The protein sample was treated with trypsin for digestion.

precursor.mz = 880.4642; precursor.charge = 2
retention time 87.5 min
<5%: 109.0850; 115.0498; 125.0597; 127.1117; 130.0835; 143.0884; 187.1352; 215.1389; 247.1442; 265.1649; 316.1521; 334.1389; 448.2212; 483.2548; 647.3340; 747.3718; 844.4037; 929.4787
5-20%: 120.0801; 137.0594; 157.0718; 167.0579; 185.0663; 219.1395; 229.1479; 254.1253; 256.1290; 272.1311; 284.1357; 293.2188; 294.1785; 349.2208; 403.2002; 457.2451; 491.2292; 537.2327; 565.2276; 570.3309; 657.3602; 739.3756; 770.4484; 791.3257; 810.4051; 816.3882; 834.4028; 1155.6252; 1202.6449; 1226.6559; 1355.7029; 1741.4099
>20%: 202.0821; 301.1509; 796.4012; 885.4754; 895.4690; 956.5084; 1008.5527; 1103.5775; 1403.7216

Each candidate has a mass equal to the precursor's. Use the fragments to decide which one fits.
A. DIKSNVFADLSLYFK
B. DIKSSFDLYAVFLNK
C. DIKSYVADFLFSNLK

A
Count of matched b and y ions: 10 for A, 1 for B and 1 for C.

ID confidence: almost certain, 99%
Annotation: 120.08 -> F immonium; 294.18 -> y2; 301.15 -> internal-SNV; 316.15 -> internal-DLS; 334.14 -> internal-FAD; 448.22 -> internal-SNVF; 457.25 -> y3; 570.33 -> y4; 657.36 -> b6; 770.45 -> y6; 885.48 -> y7; 956.51 -> y8; 1103.58 -> b10; 1202.64 -> y10; 1403.72 -> y12